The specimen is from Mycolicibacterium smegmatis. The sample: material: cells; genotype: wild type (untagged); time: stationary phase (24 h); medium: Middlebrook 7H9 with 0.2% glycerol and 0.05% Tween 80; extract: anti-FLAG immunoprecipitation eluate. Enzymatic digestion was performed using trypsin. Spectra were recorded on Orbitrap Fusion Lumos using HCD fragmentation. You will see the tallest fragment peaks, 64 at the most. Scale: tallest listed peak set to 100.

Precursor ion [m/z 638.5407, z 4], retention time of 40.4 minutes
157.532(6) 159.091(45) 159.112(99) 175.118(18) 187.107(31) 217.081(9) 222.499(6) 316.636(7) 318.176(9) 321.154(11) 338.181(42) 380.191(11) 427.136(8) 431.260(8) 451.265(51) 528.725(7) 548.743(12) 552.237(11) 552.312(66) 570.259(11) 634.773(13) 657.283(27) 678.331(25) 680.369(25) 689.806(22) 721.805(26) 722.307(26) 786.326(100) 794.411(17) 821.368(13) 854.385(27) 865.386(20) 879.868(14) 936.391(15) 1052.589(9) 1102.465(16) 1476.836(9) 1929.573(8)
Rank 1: SSDWHAFRDPNEEWNQTIYR, 99%
Modifications: none
Molecular formula: C113H155N33O36
Theoretical neutral mass: 2550.1312 Da
Precursor mass error: +1.0 ppm
Intensity explained: 55%
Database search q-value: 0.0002
Taxon: Mycolicibacterium smegmatis
Measured neutral mass: 2550.134 Da
Stretches of unproven order: S1-D9, P10-N11
Identified fragments: 175.118 is y1 +R, 338.181 is y2 +Y, 451.265 is y3 +I, 552.312 is y4 +T, 680.369 is y5 +Q, 794.411 is y6 +N, 1102.465 is b9, 657.283 is b11^2 +PN, 721.805 is b12^2 +E, 786.326 is b13^2 +E, 936.391 is b15^2 +WN, 321.154 is y2-NH3, 159.091 is Imm-W, 722.307 is b12^2 iso1